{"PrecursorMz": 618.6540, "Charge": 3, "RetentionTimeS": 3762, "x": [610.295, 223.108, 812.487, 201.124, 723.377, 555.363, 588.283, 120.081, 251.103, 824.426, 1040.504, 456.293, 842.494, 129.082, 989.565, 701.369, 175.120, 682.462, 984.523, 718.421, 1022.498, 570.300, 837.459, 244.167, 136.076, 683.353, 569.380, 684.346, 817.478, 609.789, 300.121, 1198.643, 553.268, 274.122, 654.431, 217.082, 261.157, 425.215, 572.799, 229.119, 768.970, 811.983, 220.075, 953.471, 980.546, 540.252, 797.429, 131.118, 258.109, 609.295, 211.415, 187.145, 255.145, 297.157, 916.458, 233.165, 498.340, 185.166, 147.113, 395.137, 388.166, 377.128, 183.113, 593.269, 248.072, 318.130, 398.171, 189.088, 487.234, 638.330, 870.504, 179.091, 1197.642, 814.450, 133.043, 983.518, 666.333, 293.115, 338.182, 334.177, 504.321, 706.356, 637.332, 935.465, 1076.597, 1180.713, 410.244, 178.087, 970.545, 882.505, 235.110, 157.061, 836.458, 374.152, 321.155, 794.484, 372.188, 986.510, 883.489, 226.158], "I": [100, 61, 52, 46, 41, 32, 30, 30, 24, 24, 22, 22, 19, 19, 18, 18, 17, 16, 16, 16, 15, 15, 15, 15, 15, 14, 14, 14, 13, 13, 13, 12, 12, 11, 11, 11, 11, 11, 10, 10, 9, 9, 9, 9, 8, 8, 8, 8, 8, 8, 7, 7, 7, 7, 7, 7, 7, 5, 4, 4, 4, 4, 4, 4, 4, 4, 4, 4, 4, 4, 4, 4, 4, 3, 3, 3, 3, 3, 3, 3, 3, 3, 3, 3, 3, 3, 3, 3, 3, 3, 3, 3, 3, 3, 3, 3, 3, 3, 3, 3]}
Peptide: LC(cam)NVTLISETLGQSYR
Confidence: near certain, 99%
Mods: carbamidomethylation on C2; Monoisotopic mass: 1852.9353 Da; Mass error: +2.6 ppm; Backbone bonds with an ion: 14 of 15; Source protein: Large ribosomal subunit protein bL28 (rpmB, Q57AP2); Taxon: Brucella abortus; Measured neutral mass: 1852.940 Da
Fragment matches: 175.120 (y1) | 338.182 (y2) | 425.215 (y3) | 553.268 (y4) | 610.295 (y5) | 723.377 (y6) | 824.426 (y7) | 953.471 (y8) | 1040.504 (y9) | 274.122 (b2) | 388.166 (b3) | 487.234 (b4) | 588.283 (b5) | 701.369 (b6) | 814.450 (b7) | 321.155 (y2-NH3) | 593.269 (y5-NH3) | 706.356 (y6-NH3) | 935.465 (y8-H2O) | 1022.498 (y9-H2O) | 683.353 (b6-H2O) | 684.346 (b6-NH3) | 797.429 (b7-NH3) | 300.121 (SET-H2O internal) | 318.130 (SET internal) | 374.152 (C(cam)NV internal) | 133.043 (C(cam) immonium) | 136.076 (Y immonium)

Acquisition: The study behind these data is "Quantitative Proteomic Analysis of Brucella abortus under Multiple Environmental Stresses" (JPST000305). Sample species: Brucella abortus. Sample details: strain: 104-M; material: cells. Protease for the digest: trypsin. The experiment used Q Exactive as its mass spectrometer.